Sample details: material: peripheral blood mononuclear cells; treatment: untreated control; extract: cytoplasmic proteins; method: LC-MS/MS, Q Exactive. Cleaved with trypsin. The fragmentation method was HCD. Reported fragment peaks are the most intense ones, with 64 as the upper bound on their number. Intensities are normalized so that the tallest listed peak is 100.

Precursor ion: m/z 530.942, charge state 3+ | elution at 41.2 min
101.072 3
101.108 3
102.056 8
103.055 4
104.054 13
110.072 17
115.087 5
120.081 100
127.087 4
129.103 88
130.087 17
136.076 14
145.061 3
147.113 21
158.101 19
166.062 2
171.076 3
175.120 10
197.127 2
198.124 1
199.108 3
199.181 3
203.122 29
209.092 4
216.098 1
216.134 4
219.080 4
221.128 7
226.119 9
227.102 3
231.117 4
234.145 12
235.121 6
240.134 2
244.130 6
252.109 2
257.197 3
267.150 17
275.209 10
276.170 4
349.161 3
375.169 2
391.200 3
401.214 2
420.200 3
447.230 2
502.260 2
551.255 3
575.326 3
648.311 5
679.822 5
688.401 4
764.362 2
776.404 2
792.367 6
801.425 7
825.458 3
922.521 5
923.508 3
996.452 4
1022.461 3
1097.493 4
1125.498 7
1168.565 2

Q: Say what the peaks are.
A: 147.113 [y1]; 275.209 [y2]; 688.401 [y6]; 825.458 [y7]; 922.521 [y8]; 129.103 [y1-H2O]; 130.087 [y1-NH3]; 257.197 [y2-H2O]; 203.122 [b3-H2O++]; 375.169 [b6-NH3++]; 267.150 [a2]; 216.134 [int. KD-CO]; 235.121 [int. PH]; 244.130 [int. KD]; 252.109 [int. HN]; 276.170 [int. FK]; 349.161 [int. PHN]; 391.200 [int. FKD]; 420.200 [int. PHNA]; 648.311 [int. PHNALD]; 101.108 [immonium K]; 104.054 [immonium M]; 110.072 [immonium H]; 120.081 [immonium F]

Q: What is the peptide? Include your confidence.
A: FFKDMPHNALDKK
P(correct): 99%

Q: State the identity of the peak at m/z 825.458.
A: m/z: 825.458 | Ion: y7 | Description: the last 7 residues (HNALDKK), charge 1+

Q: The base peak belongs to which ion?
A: m/z 120.081 is identified as immonium F, representing the immonium ion of phenylalanine.

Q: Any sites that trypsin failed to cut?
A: After K3 and K12; 2 in total.